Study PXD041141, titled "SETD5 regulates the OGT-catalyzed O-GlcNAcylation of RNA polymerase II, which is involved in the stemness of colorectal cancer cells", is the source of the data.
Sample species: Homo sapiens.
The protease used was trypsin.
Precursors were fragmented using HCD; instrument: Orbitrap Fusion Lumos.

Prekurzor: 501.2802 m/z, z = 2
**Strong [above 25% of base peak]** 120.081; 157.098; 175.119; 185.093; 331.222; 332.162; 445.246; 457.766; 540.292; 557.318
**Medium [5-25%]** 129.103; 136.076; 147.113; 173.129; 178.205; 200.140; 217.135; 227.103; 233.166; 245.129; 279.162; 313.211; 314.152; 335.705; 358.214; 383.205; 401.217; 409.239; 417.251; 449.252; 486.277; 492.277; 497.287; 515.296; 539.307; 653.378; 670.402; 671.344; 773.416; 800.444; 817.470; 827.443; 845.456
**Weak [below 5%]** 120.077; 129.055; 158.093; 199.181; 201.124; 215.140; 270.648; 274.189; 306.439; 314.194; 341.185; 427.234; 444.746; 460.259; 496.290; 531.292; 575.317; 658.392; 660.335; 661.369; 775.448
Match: SPFIPERR
Assignment confidence: near certain, 99%
Runners-up: none found
Modifications: none
Intensity explained: 80%
Backbone bonds with an ion: 6 of 7
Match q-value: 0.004
Protein match: Histone-lysine N-methyltransferase SETD5 (SETD5, Q9C0A6)
Position in protein: 760-767
Peptide ends: one end was not made by the enzyme
Order taken from the database: P5-E6
Labelled peaks: 120.081 imm F | 157.098 a2 | 158.093 y1-NH3 | 175.119 y1 | 185.093 b2 | 217.135 int PF-CO | 227.103 int PE | 245.129 int PF | 270.648 y4-NH3^2 | 279.162 y4^2 | 313.211 y2-H2O | 314.152 b3-H2O | 314.194 y2-NH3 | 331.222 y2 | 332.162 b3 | 335.705 y5^2 | 358.214 int PFI | 383.205 int PER | 409.239 y6^2 | 417.251 a4 | 427.234 b4-H2O | 445.246 b4 | 449.252 y7-NH3^2 | 457.766 y7^2 | 492.277 parent-H2O^2 | 496.290 int IPER | 539.307 y4-H2O | 540.292 y4-NH3 | 557.318 y4 | 653.378 y5-NH3 | 670.402 y5 | 671.344 b6 | 800.444 y6-NH3 | 817.470 y6 | 827.443 b7